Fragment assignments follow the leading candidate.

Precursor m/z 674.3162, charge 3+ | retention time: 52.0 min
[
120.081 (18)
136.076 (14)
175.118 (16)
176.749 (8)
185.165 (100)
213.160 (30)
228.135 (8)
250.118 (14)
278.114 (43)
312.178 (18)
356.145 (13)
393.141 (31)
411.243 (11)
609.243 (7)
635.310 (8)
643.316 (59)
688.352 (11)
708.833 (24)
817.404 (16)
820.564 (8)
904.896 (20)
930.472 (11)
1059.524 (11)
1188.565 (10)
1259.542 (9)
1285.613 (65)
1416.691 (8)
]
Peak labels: 136.076 -> Imm-Y; 175.118 -> y1; 185.165 -> a2; 213.160 -> b2; 228.135 -> int IN; 250.118 -> int NY-CO; 278.114 -> int NY; 312.178 -> y2; 356.145 -> int PEE; 393.141 -> int NYD; 411.243 -> y3; 643.316 -> y10++; 688.352 -> y5; 708.833 -> y11++; 817.404 -> y6; 904.896 -> y14++; 930.472 -> y7; 1059.524 -> y8; 1188.565 -> y9; 1285.613 -> y10
Possible peptides:
  VINYDMPEEIENYVHR | 0.99
Mods: none
Mass error: -4.6 ppm
Share of listed intensity explained: 89%
Bond coverage: 11 of 15
Protein's organism: Homo sapiens

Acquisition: Sample: Homo sapiens. Recorded for this sample: material: cell lysate affinity pull-down. Proteins were subjected to digestion with trypsin. Tandem mass spectra were obtained on Q Exactive Plus by means of HCD fragmentation.